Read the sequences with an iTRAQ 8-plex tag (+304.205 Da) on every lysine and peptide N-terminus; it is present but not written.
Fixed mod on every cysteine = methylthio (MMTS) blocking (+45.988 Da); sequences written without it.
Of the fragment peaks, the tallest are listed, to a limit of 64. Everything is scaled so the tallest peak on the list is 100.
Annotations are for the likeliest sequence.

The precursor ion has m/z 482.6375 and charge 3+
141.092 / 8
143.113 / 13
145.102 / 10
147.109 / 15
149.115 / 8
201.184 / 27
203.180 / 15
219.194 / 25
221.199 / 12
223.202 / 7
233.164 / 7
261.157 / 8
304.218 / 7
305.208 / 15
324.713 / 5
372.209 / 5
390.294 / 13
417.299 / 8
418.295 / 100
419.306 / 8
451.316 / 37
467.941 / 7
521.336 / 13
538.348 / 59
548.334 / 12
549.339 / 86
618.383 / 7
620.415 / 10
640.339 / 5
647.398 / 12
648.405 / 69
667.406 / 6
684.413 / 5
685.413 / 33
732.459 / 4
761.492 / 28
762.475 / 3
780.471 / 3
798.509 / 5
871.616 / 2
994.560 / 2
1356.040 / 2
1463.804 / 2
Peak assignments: 451.316 y1 | 538.348 y2 | 685.413 y3 | 798.509 y4 | 418.295 b1 | 549.339 b2 | 648.405 b3 | 761.492 b4 | 667.406 y3-H2O | 390.294 a1 | 521.336 a2 | 620.415 a3 | 233.164 IF-CO internal | 261.157 IF internal
Interpretation: LMVIFSK
Posterior probability: 99%
Runners-up: none in contention
Theoretical neutral mass: 1444.8937 Da
Precursor mass error: -2.1 ppm
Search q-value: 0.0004
Precursor neutral mass: 1444.891 Da
Stretches of unproven order: none

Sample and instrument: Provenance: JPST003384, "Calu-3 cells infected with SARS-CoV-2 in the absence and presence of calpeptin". Species of origin: Homo sapiens. Recorded for this sample: strain: Calu-3; material: cells. Proteolytic enzyme: trypsin. Instrument | TripleTOF 5600.